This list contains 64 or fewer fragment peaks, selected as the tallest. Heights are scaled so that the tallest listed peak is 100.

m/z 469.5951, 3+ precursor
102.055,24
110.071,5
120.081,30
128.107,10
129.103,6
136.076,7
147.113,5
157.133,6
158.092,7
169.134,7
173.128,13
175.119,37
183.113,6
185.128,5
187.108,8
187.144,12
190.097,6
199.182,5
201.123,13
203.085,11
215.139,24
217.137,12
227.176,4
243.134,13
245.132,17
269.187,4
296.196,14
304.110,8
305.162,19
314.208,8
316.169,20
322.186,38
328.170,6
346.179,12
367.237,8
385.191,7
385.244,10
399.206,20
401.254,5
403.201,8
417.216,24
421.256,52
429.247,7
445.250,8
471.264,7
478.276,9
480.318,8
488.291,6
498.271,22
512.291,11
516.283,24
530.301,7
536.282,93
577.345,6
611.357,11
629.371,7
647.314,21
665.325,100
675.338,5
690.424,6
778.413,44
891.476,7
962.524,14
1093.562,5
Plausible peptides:
1. VTLMAILEDVFR (99%)
PTMs: none
Molecular formula: C64H107N15O18S
Theoretical neutral mass: 1405.7639 Da
Precursor error: -0.3 ppm
Explained intensity: 81%
Backbone bonds with an ion: 10 of 11
Precursor neutral mass: 1405.763 Da
Residues whose order the peaks leave open: V1-T2
Peak labels: 102.055 -> imm. E | 120.081 -> imm. F | 157.133 -> int AI-CO | 158.092 -> y1-NH3+ | 173.128 -> a2+ | 175.119 -> y1+ | 183.113 -> b2-H2O+ | 185.128 -> int AI | 187.144 -> int TL-CO | 199.182 -> int IL-CO | 201.123 -> b2+ | 203.085 -> int MA | 215.139 -> int TL | 217.137 -> int LM-CO | 227.176 -> int IL | 243.134 -> int LE | 245.132 -> int LM | 296.196 -> b3-H2O+ | 305.162 -> y2-NH3+ | 314.208 -> b3+ | 316.169 -> int LMA | 322.186 -> y2+ | 328.170 -> int TLM-H2O | 346.179 -> int TLM | 417.216 -> int TLMA | 421.256 -> y3+ | 445.250 -> b4+ | 488.291 -> a5+ | 498.271 -> b5-H2O+ | 516.283 -> b5+ | 536.282 -> y4+ | 611.357 -> b6-H2O+ | 629.371 -> b6+ | 647.314 -> y5-H2O+ | 665.325 -> y5+ | 778.413 -> y6+ | 891.476 -> y7+ | 962.524 -> y8+ | 1093.562 -> y9+

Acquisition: The biological material was derived from Maribacter sp. MAR_2009_72. Digestion enzyme: trypsin. Tandem mass spectra were obtained on Q Exactive HF by means of HCD fragmentation.